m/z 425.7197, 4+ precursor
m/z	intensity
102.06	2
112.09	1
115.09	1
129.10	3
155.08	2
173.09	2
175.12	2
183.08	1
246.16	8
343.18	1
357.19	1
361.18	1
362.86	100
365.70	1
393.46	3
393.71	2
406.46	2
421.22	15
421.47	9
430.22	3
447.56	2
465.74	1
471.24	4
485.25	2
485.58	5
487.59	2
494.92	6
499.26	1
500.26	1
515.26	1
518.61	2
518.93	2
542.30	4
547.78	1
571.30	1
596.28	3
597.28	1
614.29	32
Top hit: EAAARDAREAAARDAR
Assignment confidence: 90%
Elemental formula: C66H114N28O25
Error: -0.8 ppm
Share of listed intensity explained: 85%
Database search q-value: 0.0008
Measured neutral mass: 1698.850 Da
Order not fixed by the main ion series: A2-R5, A7-R8, A10-R13
Marked peaks: a1 102.06; Imm-R-NH3 112.09; a2 173.09; y1 175.12; b2-H2O 183.08; y2 246.16; y7-NH3++ 357.19; y3 361.18; y10+++ 362.86; y7++ 365.70; y15++++ 393.46; y15++++ 13C 393.71; b8++ 421.22; precursor-NH3++++ 421.47; y8++ 430.22; b14+++ 485.58; b5 499.26; y4-NH3 500.26; b11-H2O++ 547.78; y5-NH3 571.30; b6-H2O 596.28; b6 614.29

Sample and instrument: Metaproteomic survey of 17 fermented foods, each analysed in triplicate, to measure how much microbial protein contributes to the food proteome. This subset holds three tempeh runs. Sample conditions: material: tempeh; extract: SDS lysate, S-Trap tryptic peptides. The protease here was trypsin. Acquisition: HCD on Orbitrap Exploris 480.